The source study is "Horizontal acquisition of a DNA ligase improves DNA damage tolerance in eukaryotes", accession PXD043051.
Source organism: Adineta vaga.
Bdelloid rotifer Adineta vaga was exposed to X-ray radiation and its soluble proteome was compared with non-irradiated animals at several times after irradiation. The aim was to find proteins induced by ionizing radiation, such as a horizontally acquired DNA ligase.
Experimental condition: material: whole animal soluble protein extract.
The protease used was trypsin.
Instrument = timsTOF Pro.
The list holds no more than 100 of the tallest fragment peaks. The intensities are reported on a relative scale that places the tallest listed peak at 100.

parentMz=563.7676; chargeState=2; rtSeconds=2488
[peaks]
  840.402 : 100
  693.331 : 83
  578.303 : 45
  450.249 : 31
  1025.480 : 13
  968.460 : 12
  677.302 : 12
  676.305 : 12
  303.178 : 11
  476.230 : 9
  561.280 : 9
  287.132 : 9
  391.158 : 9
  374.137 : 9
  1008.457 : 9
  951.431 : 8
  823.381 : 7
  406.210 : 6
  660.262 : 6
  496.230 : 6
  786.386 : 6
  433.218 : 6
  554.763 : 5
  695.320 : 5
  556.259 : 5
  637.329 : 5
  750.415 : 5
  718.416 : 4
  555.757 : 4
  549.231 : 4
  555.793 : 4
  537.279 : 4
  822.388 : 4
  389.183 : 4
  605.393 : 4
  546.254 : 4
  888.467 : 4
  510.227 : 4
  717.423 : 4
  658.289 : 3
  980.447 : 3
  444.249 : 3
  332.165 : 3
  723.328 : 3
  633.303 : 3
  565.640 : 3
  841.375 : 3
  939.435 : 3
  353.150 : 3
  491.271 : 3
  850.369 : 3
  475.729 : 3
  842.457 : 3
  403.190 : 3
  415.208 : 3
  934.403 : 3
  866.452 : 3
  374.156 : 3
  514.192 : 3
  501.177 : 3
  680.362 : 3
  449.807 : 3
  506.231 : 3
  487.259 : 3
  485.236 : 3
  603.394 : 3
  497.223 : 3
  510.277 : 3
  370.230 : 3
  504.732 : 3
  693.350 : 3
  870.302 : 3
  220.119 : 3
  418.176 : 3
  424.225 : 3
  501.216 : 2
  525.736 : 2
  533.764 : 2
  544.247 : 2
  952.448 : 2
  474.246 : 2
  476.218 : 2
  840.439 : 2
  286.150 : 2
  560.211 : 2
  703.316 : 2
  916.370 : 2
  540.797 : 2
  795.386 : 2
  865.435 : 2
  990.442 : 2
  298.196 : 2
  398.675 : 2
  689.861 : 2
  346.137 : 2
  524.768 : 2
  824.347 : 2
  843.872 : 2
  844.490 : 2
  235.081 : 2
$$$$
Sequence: TGQFDQFQR (confident, 99%)
Modifications: none
Precursor mass error: +0.3 ppm
Explained intensity: 59%
Bond coverage: 7 of 8
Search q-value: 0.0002
Measured neutral mass: 1125.521 Da
Cleavage: one end was not made by the enzyme
Order taken from the database: Q8-R9
Assignments:
303.178: y2
450.249: y3
578.303: y4
693.331: y5
840.402: y6
968.460: y7
1025.480: y8
287.132: b3
549.231: b5
286.150: y2-NH3
433.218: y3-NH3
561.280: y4-NH3
676.305: y5-NH3
822.388: y6-H2O
823.381: y6-NH3
951.431: y7-NH3
475.729: y7-H2O(2+)
476.218: y7-NH3(2+)
1008.457: y8-NH3
504.732: y8-NH3(2+)
660.262: b6-NH3
934.403: b8-H2O
554.763: parent-H2O(2+)